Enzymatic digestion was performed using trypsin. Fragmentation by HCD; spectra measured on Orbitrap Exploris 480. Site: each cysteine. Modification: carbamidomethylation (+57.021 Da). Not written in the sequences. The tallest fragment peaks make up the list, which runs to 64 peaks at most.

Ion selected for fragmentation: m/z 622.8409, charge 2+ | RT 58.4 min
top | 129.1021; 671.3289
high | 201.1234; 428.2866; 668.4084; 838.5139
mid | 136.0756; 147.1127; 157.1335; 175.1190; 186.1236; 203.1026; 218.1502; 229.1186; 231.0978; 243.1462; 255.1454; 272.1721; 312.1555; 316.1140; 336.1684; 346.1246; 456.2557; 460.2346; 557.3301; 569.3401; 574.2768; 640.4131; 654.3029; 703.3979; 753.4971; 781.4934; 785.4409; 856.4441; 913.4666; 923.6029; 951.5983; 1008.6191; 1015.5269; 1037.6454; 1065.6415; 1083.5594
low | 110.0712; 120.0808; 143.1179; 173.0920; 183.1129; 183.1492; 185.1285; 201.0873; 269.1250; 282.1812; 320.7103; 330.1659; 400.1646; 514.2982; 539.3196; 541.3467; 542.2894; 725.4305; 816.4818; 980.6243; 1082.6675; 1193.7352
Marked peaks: [(147.1127, "y1"), (703.3979, "y7"), (816.4818, "y8"), (201.0873, "b2"), (316.1140, "b3"), (129.1021, "y1-H2O"), (173.0920, "a2")]
Shortlist:
#1 AEDILLTADGVK [90%]
Error: +1.0 ppm | Cleavages seen: 5 of 11 | Precursor neutral mass: 1243.667 Da
Looks chimeric with: ALRDIVIGLGGKPNGMPR (3+), giving y1 175.1190, b2 185.1285, y2 272.1721, b4 456.2557, y4 460.2346, b5 569.3401, y5 574.2768, b6 668.4084, y6 671.3289, b7 781.4934, b8 838.5139, y8 856.4441, y9 913.4666, b9 951.5983, b10 1008.6191, b11 1065.6415, b12 1193.7352